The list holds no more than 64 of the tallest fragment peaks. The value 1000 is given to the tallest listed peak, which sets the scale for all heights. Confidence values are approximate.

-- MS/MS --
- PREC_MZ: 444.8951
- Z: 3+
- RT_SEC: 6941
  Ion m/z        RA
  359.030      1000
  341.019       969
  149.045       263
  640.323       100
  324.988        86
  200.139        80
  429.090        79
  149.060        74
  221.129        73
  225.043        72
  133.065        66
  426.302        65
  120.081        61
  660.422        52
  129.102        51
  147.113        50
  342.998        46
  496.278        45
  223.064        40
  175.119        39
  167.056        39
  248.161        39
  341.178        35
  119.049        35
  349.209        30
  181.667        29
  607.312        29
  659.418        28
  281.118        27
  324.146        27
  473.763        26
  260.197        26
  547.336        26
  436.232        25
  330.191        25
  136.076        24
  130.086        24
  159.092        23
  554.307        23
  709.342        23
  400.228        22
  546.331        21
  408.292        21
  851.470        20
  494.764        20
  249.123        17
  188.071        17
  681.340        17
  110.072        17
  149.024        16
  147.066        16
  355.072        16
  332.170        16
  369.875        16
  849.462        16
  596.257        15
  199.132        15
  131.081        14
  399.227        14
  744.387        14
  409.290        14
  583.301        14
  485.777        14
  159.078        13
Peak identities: [(147.113, "y1 +K"), (248.161, "y2 +T"), (349.209, "y3 +T"), (496.278, "y4 +F"), (851.470, "y8"), (494.764, "y9^2 +H"), (159.078, "b2 +GT"), (596.257, "b6"), (709.342, "b7 +L"), (129.102, "y1-H2O"), (130.086, "y1-NH3"), (607.312, "y5-NH3"), (131.081, "a2"), (110.072, "immonium H"), (120.081, "immonium F"), (159.092, "immonium W")]
Proposed sequence: GTWHGGLQFTTK, probability 0.90
Modifications: none | Calculated mass: 1331.6622 Da | Matched intensity: 11% | Bond coverage: 9 of 11 | Organism: Mycobacterium tuberculosis

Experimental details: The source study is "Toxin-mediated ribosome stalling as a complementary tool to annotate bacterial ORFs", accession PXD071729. The biological material was derived from Mycobacterium tuberculosis H37Rv. The protease used was trypsin. Measurements were performed with Orbitrap Eclipse as the instrument.